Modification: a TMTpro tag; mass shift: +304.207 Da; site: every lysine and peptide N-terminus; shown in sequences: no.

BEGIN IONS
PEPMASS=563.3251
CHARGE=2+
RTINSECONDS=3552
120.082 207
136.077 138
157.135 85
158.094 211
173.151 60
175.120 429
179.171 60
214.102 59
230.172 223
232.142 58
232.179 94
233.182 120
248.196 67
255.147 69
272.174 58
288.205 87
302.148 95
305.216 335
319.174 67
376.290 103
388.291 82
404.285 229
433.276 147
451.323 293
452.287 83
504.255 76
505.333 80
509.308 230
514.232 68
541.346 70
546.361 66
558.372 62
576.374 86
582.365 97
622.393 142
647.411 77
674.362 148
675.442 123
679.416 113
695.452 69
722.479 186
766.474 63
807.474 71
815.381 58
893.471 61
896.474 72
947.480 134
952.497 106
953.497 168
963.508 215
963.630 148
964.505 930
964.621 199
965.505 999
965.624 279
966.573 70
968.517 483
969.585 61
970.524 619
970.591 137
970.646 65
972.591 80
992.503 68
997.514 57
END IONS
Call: FGLGQSGR [secure, 99%]
Chemical formula: C43[13C]7H81N13[15N]2O14
Monoisotopic mass: 1124.6263 Da
Mass error: +8.3 ppm
Matched intensity: 22%
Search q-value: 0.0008
Protein match: CLIP-associating protein 1 (Clasp1, Q80TV8)
Position in protein: 773-780
Order not shown by the fragments: none
Fragment ions: immonium F at 120.082, y1-NH3 at 158.094, y1 at 175.120, y2 at 232.142, y3-NH3 at 302.148, whole tag at 305.216, y3 at 319.174, b1 at 452.287, y5 at 504.255, b2 at 509.308, b3 at 622.393, y7 at 674.362, b4 at 679.416, b5 at 807.474

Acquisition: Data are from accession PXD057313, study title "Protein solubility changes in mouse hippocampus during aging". Derived from Mus musculus. Sample details: run type: fraction series; material: hippocampus; fraction: 9. The peptides result from digestion with trypsin. Instrument = Orbitrap Exploris 480; fragmentation = HCD.